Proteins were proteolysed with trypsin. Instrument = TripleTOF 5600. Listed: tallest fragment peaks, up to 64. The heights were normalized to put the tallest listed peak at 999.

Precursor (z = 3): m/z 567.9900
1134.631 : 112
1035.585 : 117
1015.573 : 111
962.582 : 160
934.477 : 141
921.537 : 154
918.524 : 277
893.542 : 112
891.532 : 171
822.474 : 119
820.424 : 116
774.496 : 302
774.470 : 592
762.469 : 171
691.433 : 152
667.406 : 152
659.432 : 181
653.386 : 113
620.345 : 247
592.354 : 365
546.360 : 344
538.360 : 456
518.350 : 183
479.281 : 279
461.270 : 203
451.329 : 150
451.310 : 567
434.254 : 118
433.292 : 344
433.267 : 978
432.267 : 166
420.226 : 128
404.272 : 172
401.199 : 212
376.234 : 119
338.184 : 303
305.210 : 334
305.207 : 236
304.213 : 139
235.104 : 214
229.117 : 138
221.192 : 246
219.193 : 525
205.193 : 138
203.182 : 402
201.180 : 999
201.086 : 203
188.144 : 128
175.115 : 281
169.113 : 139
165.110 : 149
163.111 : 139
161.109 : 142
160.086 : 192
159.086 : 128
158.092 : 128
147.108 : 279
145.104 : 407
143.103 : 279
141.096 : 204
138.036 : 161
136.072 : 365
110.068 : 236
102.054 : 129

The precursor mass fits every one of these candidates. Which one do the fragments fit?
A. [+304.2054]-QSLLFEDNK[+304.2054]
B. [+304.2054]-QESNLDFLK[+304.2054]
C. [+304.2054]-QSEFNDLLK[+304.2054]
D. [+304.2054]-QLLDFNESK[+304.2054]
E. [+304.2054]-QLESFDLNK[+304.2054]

Candidate D: [+304.2054]-QLLDFNESK[+304.2054]. Number of matched b and y ions: 3 for A, 2 for B, 2 for C, 9 for D and 3 for E.

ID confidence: 0.99
Fragment assignments: y(1) (451.310) | y(2) (538.360) | y(3) (667.406) | b(1) (433.267) | b(2) (546.360) | b(3) (659.432) | b(4) (774.470) | b(5) (921.537) | b(6) (1035.585) | a(5) (893.542) | Imm-E (102.054)